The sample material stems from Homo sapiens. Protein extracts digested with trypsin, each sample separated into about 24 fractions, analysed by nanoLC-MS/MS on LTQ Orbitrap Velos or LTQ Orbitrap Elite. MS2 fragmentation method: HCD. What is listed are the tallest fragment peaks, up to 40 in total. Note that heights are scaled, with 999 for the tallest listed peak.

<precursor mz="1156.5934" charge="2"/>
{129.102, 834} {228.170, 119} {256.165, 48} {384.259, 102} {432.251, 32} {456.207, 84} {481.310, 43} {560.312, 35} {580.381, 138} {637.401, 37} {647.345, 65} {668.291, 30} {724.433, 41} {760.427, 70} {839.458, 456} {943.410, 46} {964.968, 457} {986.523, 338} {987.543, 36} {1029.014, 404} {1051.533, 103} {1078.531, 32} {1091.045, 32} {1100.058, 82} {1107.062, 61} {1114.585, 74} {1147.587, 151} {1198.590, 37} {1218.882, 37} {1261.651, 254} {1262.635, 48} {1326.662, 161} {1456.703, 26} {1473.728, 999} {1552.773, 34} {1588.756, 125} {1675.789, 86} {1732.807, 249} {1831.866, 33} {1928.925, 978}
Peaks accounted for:
y4: 432.251
y6: 560.312
y7: 647.345
y8: 760.427
y10: 986.523
y11: 1114.585
y12: 1261.651
y14: 1473.728
y15: 1588.756
y16: 1675.789
y17: 1732.807
y18: 1831.866
y19: 1928.925
y19²⁺: 964.968
y20²⁺: 1029.014
y22²⁺: 1107.062
b3: 256.165
b4: 384.259
b5: 481.310
b6: 580.381
b7: 637.401
b8: 724.433
b9: 839.458
b11: 1051.533
b13: 1326.662
b22²⁺: 1091.045
y14-NH3: 1456.703
a2: 129.102
a3: 228.170
precursor-H2O²⁺: 1147.587
int. PVGSD: 456.207
ID: VGVKPVGSDPDFQPELSGAGSRL
Confidence: near certain
Modified residues: none | Elemental formula: C101H162N28O34 | Monoisotopic mass: 2311.1808 Da | Mass error: -3.7 ppm | Protein: Thioredoxin-like protein 1 (TXNL1, O43396) | Position in protein: 2-24 | Organism: Homo sapiens